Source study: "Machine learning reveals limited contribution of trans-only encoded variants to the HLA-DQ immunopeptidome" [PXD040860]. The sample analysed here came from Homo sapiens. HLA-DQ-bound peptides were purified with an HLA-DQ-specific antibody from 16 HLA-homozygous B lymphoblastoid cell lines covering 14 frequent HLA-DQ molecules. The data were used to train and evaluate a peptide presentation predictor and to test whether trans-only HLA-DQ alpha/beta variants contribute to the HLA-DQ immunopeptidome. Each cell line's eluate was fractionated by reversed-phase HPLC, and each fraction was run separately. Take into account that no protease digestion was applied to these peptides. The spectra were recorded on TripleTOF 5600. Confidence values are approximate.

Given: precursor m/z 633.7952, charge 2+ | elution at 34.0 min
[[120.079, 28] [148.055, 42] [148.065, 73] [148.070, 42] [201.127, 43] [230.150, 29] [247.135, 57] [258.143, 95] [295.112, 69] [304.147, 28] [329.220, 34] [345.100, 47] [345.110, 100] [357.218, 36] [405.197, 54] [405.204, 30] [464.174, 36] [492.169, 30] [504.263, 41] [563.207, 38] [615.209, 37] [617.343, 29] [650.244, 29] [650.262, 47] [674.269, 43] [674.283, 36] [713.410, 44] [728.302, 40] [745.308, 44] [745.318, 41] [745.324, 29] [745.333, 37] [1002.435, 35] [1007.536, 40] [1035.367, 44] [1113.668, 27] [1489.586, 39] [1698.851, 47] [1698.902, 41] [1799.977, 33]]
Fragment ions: 304.147 y3, 405.197 y4, 504.263 y5, 617.343 y6, 345.100 b3, 492.169 b4, 563.207 b5, 650.244 b6, 745.318 b7-H2O, 1002.435 b10-H2O, 464.174 a4, 258.143 int(VTG), 120.079 imm F
Best hit: DDNFASIVTGVE (0.99)
Modified residues: none
Elemental formula: C54H83N13O22
Matched intensity: 31%
Precursor neutral mass: 1265.576 Da
Order not fixed by the main ion series: D1-N3, G10-E12